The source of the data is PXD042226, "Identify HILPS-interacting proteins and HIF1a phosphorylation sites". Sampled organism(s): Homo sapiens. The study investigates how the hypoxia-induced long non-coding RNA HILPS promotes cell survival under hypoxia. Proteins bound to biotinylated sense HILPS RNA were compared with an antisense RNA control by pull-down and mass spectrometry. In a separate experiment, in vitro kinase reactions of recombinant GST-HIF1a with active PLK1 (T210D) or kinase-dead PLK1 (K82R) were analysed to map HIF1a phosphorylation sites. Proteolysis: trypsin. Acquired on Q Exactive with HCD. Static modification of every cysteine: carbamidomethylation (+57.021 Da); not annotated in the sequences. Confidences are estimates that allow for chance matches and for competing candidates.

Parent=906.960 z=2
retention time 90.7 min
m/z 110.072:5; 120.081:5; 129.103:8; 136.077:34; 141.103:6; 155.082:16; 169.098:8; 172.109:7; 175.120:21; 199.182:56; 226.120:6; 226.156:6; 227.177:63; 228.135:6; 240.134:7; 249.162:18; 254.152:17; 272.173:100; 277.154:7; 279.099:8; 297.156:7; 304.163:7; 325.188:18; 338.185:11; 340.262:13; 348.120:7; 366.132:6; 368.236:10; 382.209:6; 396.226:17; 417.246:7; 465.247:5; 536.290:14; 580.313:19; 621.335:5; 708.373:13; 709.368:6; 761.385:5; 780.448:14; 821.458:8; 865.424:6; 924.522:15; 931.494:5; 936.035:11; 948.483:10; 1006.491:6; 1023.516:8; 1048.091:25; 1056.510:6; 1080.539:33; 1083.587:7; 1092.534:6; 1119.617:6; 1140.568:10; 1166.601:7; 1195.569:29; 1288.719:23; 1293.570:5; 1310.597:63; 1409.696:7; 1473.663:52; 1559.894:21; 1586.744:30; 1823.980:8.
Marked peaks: 175.120 -> y1 +R, 304.163 -> y2 +E, 417.246 -> y3 +I, 580.313 -> y4 +Y, 708.373 -> y5 +Q, 821.458 -> y6 +L, 1023.516 -> y8 +DS, 1080.539 -> y9 +G, 1195.569 -> y10 +D, 1310.597 -> y11 +N(deam), 1473.663 -> y12 +Y, 1586.744 -> y13 +L, 227.177 -> b2 +LI, 340.262 -> b3 +L, 1006.491 -> y8-NH3, 1293.570 -> y11-NH3, 199.182 -> a2, 249.162 -> int(LY-CO), 277.154 -> int(LY), 279.099 -> int(YN(deam)), 136.077 -> imm Y
Proposed peptide: LILYN(deam)DGDSLQYIER 0.99
PTMs: deamidation on N5; Share of listed intensity explained: 50%; Bonds covered: 12 of 14; Organism: Homo sapiens; Measured neutral mass: 1811.905 Da